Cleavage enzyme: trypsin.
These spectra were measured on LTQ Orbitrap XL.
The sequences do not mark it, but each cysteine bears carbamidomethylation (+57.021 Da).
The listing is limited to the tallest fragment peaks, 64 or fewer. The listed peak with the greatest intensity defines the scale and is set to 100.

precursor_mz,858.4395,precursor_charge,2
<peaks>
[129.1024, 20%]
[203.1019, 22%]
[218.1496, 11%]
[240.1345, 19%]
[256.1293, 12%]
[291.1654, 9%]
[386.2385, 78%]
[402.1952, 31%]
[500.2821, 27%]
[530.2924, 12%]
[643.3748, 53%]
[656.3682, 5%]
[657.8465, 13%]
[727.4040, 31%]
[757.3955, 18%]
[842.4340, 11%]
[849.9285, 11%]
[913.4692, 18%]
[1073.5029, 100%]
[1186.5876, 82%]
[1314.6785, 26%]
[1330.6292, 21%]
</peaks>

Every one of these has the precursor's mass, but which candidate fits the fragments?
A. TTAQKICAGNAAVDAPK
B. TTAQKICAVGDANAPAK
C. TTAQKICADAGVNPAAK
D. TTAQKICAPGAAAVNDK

Answer C: TTAQKICADAGVNPAAK. b and y ions matched in the spectrum: 11 for A, 15 for B, 17 for C and 11 for D.

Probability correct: 99%
Fragment matches:
- 1073.5029: y11
- 1186.5876: y12
- 386.2385: y4
- 643.3748: b6
- 727.4040: y8
- 402.1952: b4
- 500.2821: y5
- 1314.6785: y13
- 203.1019: b2
- 1330.6292: b13
- 129.1024: y1-H2O
- 240.1345: internal PAA
- 757.3955: y15²⁺
- 913.4692: y10
- 657.8465: y13²⁺
- 256.1293: b3-H2O
- 530.2924: b5
- 218.1496: y2
- 849.9285: parent-NH3²⁺
- 842.4340: y9
- 656.3682: y7